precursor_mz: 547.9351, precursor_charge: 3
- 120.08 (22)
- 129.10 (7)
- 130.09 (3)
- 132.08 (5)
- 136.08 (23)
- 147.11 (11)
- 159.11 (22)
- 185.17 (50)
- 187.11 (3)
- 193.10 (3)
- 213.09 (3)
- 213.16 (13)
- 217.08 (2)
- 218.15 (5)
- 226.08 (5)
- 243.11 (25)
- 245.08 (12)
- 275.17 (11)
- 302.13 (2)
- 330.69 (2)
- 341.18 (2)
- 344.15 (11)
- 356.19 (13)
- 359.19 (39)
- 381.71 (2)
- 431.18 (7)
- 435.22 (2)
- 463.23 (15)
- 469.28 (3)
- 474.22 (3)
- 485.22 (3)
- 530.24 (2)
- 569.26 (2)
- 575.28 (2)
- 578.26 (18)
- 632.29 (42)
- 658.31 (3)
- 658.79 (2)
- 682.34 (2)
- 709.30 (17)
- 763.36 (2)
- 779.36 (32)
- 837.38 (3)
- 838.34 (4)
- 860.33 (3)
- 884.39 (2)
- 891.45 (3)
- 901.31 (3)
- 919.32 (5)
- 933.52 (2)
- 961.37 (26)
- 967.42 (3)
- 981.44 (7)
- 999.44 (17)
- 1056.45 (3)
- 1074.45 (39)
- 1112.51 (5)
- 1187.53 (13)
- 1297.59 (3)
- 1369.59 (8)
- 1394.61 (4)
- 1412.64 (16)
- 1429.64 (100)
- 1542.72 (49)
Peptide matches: {"VINQILTEMDGMGAK and a sodium ion in place of a proton (+21.982 Da), position not fixed by the fragments": 0.90}
Observed mass: 1640.783 Da
Annotation: 129.10 = y1-H2O; 130.09 = y1-NH3; 147.11 = y1; 185.17 = a2; 213.16 = b2; 218.15 = y2; 243.11 = int NQ; 275.17 = y3; 356.19 = int INQ; 463.23 = y5; 469.28 = int INQI; 578.26 = y6; 658.31 = y12^2; 709.30 = y7; 763.36 = y14-NH3^2; 860.33 = y8; 961.37 = y9; 1056.45 = y10-H2O; 1074.45 = y10; 1187.53 = y11; 1297.59 = y12-H2O; 1429.64 = y13; 1542.72 = y14

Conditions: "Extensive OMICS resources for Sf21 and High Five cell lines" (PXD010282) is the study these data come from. Species in the dataset: Spodoptera frugiperda and Trichoplusia ni. Experimental condition: strain: High Five; material: cells; extract: tryptic peptides, high pH reversed-phase prefractionated; method: MaxQuant Andromeda peak list, HCD FTMS. Enzyme used for proteolysis: trypsin. Charge deconvolution was applied to those fragments whose charge was readable.